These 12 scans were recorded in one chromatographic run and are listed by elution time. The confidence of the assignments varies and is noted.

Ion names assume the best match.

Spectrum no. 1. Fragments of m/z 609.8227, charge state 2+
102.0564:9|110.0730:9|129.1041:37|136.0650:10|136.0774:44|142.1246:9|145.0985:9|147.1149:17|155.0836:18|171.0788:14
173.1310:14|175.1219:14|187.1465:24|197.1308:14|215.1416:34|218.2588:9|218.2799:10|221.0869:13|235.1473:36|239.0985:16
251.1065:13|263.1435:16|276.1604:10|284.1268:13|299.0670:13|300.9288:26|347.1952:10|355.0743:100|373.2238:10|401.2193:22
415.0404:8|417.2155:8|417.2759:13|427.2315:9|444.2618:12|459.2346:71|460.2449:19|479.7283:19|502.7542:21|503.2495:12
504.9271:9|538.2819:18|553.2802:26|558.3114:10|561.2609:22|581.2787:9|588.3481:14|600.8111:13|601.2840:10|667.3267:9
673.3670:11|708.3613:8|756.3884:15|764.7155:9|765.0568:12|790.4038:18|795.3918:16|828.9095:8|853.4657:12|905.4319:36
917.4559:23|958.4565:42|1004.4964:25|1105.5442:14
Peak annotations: imm. E 102.0564; y1-H2O 129.1041; y1 147.1149; a2 187.1465; b2-H2O 197.1308; b2 215.1416; y2 276.1604; y4 460.2449; y9^2+ 502.7542; y10^2+ 553.2802; y5 588.3481; precursor-H2O^2+ 600.8111; y7 790.4038; y8 905.4319; y9 1004.4964; y10 1105.5442
Candidate peptides:
#1 ITVDSDKPSEK | almost certain
Elemental formula: C51H87N13O21
Residues the ladder does not order: S5-D6, P8-S9

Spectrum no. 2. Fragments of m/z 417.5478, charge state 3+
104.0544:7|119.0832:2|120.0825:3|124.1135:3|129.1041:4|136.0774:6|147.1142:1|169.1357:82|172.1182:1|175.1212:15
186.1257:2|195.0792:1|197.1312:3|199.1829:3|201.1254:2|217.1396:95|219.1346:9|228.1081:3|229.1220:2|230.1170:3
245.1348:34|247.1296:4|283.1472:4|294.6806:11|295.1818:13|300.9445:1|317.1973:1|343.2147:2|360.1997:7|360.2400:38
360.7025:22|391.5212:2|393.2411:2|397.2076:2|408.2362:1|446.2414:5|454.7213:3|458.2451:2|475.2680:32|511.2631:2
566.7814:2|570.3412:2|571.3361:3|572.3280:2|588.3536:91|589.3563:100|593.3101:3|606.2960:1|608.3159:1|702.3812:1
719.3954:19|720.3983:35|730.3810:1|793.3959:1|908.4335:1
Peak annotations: imm. F 120.0825; y1 175.1212; b2 230.1170; y3-NH3 343.2147; y3 360.2400; y7^2+ 397.2076; y8^2+ 454.7213; y9^2+ 511.2631; y10-NH3^2+ 566.7814; y8 908.4335
Candidate peptides:
#1 TQIDGDNFGKR | highly likely
Elemental formula: C52H83N17O19
Residues the ladder does not order: T1-Q2, G5-F8, G9-K10

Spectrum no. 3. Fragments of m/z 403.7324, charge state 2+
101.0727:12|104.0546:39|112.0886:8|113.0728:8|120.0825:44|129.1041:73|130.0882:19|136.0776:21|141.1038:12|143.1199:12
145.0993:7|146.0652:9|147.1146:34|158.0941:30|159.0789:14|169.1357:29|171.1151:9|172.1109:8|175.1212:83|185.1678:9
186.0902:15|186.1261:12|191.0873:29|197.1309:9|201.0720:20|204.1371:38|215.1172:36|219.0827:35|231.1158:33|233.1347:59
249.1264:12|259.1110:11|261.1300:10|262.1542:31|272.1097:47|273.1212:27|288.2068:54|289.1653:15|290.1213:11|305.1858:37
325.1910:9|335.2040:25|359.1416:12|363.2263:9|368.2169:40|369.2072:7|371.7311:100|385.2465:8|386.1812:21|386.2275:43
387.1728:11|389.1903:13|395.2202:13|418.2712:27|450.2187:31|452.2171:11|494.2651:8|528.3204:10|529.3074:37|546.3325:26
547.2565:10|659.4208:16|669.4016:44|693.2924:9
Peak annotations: imm. Q 101.0727; imm. M 104.0546; y1-H2O 129.1041; y1-NH3 130.0882; y1 147.1146; y2-H2O 186.1261; b2-CH4SO 197.1309; y2 204.1371; a2 233.1347; b2 261.1300; y3 305.1858; b3-CH4SO 325.1910; precursor-CH4SO^2+ 371.7311; b3 389.1903; precursor-NH3^2+ 395.2202; y4 418.2712; y5-H2O 528.3204; y5-NH3 529.3074; y5 546.3325; y6 659.4208
Candidate peptides:
#1 M[Oxidation]LQLTGK | almost certain
Elemental formula: C34H63N9O11S
Residues the ladder does not order: none

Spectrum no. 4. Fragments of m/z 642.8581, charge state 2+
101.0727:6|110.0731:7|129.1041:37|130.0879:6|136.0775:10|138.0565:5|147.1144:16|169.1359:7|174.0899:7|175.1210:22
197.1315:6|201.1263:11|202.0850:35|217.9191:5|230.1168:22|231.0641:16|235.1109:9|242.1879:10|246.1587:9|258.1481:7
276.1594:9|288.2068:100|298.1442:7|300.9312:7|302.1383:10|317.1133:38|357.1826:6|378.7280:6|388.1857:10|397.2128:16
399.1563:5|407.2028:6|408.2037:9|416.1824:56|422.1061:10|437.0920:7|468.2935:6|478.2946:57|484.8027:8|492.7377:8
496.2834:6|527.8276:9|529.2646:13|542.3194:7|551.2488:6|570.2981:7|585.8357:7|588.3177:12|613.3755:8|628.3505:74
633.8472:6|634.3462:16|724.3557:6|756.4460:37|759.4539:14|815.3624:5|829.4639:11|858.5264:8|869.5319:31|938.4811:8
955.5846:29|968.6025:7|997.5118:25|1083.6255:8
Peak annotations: imm. Q 101.0727; a2 174.0899; y1 175.1210; b2 202.0850; internal IK 242.1879; y2 288.2068; internal SDV 302.1383; b3 317.1133; internal QDL 357.1826; y6^2+ 378.7280; a4 388.1857; b4-NH3 399.1563; b4 416.1824; y8^2+ 484.8027; b5 529.2646; y9^2+ 542.3194; y10^2+ 585.8357; y5 628.3505; precursor-H2O^2+ 633.8472; precursor-NH3^2+ 634.3462; y6 756.4460; y7 869.5319; y8 968.6025; b9 997.5118; y9 1083.6255
Candidate peptides:
#1 NSDVIKPQDLR | almost certain
Elemental formula: C54H93N17O19
Residues the ladder does not order: P7-D9

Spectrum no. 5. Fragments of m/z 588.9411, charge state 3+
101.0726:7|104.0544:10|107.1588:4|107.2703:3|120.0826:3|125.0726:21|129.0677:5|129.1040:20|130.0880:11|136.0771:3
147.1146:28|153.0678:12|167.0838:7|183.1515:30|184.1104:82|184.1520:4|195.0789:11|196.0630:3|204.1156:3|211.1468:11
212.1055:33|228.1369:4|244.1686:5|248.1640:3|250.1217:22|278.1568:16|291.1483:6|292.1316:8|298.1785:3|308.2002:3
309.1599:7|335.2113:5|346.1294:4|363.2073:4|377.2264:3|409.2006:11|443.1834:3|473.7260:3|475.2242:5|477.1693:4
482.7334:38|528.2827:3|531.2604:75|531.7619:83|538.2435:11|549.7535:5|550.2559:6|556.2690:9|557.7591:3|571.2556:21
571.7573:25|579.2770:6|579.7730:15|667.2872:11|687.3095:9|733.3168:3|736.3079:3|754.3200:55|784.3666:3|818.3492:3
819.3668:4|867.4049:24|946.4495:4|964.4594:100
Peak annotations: a2 101.0726; imm. M 104.0544; imm. F 120.0826; b2 129.0677; y1-H2O 129.1040; y1-NH3 130.0880; imm. Y 136.0771; y1 147.1146; y4 528.2827; b15^2+ 736.3079
Candidate peptides:
#1 GASDDKGPGM[Oxidation]AAYYAFK | highly likely
Elemental formula: C78H113N19O26S
Residues the ladder does not order: G1-A2, S3-Y13, Y14-A15

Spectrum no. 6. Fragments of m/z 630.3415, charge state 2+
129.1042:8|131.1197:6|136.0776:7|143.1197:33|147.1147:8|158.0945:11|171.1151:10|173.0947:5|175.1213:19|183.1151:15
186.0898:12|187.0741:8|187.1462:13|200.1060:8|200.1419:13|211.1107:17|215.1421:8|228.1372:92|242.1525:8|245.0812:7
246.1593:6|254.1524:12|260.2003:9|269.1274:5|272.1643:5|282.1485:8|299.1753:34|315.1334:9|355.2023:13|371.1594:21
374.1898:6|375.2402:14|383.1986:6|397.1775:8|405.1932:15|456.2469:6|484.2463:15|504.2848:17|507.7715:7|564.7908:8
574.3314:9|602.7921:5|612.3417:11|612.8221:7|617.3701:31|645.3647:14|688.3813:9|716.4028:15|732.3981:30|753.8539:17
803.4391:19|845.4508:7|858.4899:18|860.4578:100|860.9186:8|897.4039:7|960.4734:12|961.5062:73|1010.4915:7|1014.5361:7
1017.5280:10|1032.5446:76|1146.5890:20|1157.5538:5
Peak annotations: y1-NH3 158.0945; internal AT 173.0947; y1 175.1213; internal NA 186.0898; a2 200.1419; b2-NH3 211.1107; b2 228.1372; b3-NH3 282.1485; b3 299.1753; y3 375.2402; b4-NH3 383.1986; y4 504.2848; y10-H2O^2+ 507.7715; y11-H2O^2+ 564.7908; y5 617.3701; y6 732.3981; y7 803.4391; y8 860.4578; y9 961.5062; y10-H2O 1014.5361; y10 1032.5446; y11 1146.5890
Candidate peptides:
#1 INATGADIESLR | almost certain
Elemental formula: C52H90N16O20
Residues the ladder does not order: S10-L11
Likely also present: EGLDEAAANELK (2+), giving y1 147.1147; b2 187.0741; y2 260.2003; y5 574.3314; y6 645.3647; y7 716.4028; y8 845.4508; y9 960.4734

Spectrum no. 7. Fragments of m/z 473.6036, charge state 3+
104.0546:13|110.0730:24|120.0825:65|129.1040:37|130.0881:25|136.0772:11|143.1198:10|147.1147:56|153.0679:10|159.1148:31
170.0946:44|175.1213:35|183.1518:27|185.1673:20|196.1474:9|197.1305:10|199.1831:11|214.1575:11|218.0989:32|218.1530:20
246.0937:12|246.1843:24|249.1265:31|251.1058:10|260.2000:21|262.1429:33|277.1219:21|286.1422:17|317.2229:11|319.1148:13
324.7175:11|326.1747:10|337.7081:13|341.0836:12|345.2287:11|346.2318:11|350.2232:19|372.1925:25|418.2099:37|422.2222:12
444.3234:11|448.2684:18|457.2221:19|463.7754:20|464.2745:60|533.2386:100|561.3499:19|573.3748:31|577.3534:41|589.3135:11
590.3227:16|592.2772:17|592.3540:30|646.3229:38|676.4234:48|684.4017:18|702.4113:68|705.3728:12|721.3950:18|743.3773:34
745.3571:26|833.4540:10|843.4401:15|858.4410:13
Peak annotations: imm. M 104.0546; y1-H2O 129.1040; y1-NH3 130.0881; y1 147.1147; y3^2+ 159.1148; y2 218.1530; y3 317.2229; y4 448.2684; y5 561.3499; b7 745.3571; b8 858.4410
Candidate peptides:
#1 IDRDTSGLLMVAK | highly likely
Elemental formula: C60H107N17O20S
Residues the ladder does not order: I1-G7

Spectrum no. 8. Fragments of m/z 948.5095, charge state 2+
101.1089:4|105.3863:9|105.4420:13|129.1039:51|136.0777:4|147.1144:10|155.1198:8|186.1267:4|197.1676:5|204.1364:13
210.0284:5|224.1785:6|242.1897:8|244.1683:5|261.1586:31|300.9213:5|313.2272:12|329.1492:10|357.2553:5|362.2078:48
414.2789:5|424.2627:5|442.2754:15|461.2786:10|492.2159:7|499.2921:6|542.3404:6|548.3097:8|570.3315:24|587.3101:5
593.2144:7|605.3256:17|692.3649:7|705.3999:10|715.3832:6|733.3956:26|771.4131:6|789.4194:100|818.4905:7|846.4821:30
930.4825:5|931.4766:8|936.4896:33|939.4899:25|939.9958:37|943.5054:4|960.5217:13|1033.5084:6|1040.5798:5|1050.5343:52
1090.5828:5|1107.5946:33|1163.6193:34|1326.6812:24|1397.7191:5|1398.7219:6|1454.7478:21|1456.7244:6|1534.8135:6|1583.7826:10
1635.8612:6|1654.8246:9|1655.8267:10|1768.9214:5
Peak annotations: a1 101.1089; y1-H2O 129.1039; imm. Y 136.0777; y1 147.1144; y2-H2O 186.1267; y2 204.1364; b2-H2O 224.1785; b2 242.1897; y3 261.1586; b3 313.2272; internal AEGA 329.1492; y4 362.2078; a4 414.2789; b4-H2O 424.2627; b4 442.2754; y5 461.2786; b5 499.2921; y6 548.3097; b6 570.3315; y8 692.3649; a7 705.3999; b7-H2O 715.3832; b7 733.3956; y9-H2O 771.4131; y9 789.4194; a8 818.4905; b8 846.4821; y10 936.4896; precursor-NH3^2+ 939.9958; b9-NH3 943.5054; b9 960.5217; y11-NH3 1033.5084; y11 1050.5343; b10 1107.5946; y12 1163.6193; y13 1326.6812; y14 1397.7191; y14 M+1 1398.7219; y15 1454.7478; b15 1534.8135; y16 1583.7826; b16 1635.8612; y17 1654.8246; y17 M+1 1655.8267
Candidate peptides:
#1 KLAEGAYINFPSGSVTGGK | almost certain
Elemental formula: C85H134N22O27
Protein: PTS mannose/fructose/sorbose transporter family subunit IID (KII88_09050, A0AB35G1J2)
Protein positions: 213-231
Residues the ladder does not order: K1-L2, S12-G13

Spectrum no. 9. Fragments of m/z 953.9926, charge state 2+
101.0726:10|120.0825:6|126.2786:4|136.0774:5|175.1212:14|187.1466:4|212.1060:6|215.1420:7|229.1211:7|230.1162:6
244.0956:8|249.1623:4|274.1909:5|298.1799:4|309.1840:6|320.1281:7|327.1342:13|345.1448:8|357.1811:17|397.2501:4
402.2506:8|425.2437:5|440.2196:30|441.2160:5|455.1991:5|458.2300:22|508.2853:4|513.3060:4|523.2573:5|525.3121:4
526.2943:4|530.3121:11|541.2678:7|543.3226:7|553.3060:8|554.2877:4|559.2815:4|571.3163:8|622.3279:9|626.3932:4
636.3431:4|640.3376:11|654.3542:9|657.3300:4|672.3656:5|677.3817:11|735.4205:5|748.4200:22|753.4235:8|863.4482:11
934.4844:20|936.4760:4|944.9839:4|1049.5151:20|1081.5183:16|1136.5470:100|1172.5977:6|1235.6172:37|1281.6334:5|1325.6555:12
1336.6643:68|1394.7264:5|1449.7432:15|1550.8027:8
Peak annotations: imm. Q 101.0726; imm. F 120.0825; y1 175.1212; internal TL-CO 187.1466; internal QT-H2O 212.1060; internal TL 215.1420; b2 229.1211; internal QT 230.1162; internal DQ 244.0956; y2 274.1909; internal DQT-H2O 327.1342; internal DQT 345.1448; b3 357.1811; y3 402.2506; b4-H2O 440.2196; b4 458.2300; y4 530.3121; a5 543.3226; b5-H2O 553.3060; b5-NH3 554.2877; b5 571.3163; b6-H2O 654.3542; b6 672.3656; y5 677.3817; y6 748.4200; b7-H2O 753.4235; y7 863.4482; y8 934.4844; precursor-H2O^2+ 944.9839; y9 1049.5151; y10 1136.5470; y11 1235.6172; y12 1336.6643; y13 1449.7432; y14 1550.8027
Candidate peptides:
#1 IDQTLTVSDADAFQQVR | almost certain
Elemental formula: C81H131N23O30
Residues the ladder does not order: I1-D2

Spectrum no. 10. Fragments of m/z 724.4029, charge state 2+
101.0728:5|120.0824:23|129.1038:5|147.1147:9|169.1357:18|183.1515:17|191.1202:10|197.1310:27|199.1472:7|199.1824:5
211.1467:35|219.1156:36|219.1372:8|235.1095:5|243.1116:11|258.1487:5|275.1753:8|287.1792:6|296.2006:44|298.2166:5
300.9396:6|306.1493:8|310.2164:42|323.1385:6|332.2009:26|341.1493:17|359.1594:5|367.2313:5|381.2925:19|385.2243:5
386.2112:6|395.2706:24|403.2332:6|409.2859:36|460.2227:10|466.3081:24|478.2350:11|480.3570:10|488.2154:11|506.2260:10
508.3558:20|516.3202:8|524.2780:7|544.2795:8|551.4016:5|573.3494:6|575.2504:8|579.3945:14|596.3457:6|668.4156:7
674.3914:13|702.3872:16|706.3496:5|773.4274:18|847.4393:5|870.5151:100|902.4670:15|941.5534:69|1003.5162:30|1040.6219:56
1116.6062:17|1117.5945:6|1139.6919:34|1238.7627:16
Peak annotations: imm. Q 101.0728; imm. F 120.0824; y1-H2O 129.1038; y1 147.1147; a2 191.1202; b2 219.1156; y2-NH3 258.1487; y2 275.1753; internal AIL 298.2166; b3 332.2009; internal TEAG 359.1594; y3-H2O 385.2243; y3-NH3 386.2112; y3 403.2332; y4 516.3202; y6 702.3872; y7 773.4274; y8 902.4670; y9 1003.5162; y10 1116.6062
Candidate peptides:
#1 FAILTEAGEIQQK | almost certain
Elemental formula: C65H106N16O21
Residues the ladder does not order: F1-A2, G8-E9
Likely also present: LPVVVAPVTGQLQK (2+), giving b2 211.1467; b3 310.2164; b4 409.2859; b5 508.3558; b6 579.3945; y6 674.3914; y8 870.5151; y9 941.5534; y10 1040.6219; y11 1139.6919; y12 1238.7627

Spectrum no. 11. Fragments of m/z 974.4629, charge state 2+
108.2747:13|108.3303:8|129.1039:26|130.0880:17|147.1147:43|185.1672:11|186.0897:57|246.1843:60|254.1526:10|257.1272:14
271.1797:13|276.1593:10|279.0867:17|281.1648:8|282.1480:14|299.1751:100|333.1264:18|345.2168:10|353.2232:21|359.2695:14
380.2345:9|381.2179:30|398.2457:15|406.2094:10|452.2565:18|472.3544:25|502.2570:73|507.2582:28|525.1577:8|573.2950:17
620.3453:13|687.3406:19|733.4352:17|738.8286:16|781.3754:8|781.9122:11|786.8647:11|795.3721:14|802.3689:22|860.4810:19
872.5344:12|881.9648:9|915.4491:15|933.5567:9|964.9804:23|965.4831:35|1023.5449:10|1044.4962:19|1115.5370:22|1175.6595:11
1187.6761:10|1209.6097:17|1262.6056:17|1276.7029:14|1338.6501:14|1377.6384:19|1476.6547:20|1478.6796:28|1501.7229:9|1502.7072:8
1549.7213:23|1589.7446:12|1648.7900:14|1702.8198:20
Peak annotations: b2 279.0867; y4 406.2094; y5 507.2582; b4 525.1577; y6 620.3453; y7 733.4352; y9 933.5567; y11 1175.6595; y12 1276.7029
Candidate peptides:
#1 MM[Oxidation]MDFTNQTVLITGSSR | about even
#2 M[Oxidation]MMDFTNQTVLITGSSR | about even
Protein: 3-oxoacyl-[acyl-carrier protein] reductase (C122C_0885, A0ABM9V3Q7)
Protein positions: 1-17

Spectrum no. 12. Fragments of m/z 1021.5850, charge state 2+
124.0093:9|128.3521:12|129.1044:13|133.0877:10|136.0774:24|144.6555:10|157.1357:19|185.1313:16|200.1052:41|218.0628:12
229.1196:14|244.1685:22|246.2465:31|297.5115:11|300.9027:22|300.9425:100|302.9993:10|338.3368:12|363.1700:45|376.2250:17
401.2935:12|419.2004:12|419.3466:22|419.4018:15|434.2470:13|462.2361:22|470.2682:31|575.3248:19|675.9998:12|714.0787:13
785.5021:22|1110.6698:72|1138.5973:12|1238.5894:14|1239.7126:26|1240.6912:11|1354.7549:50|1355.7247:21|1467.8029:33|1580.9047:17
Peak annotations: imm. Y 136.0774; b2 200.1052; b3 363.1700; internal YVL 376.2250; y3 401.2935; a4 434.2470; b4 462.2361; b5 575.3248; y7 785.5021; y10 1110.6698; y11 1239.7126; y12 1354.7549; y13 1467.8029; y14 1580.9047
Candidate peptides:
#1 AQYVLLDEPLDGLDVLIR | highly likely
Elemental formula: C93H152N22O29
Residues the ladder does not order: A1-Q2, P9-D11, G12-V15, L16-R18

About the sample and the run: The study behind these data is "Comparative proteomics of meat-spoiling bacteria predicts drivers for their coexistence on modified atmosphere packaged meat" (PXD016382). Recorded for this sample: material: bacterial cells; medium: meat simulation medium; time: exponential growth phase. Protease: trypsin. The mass spectrometer used was Q Exactive HF-X, with HCD as the fragmentation method.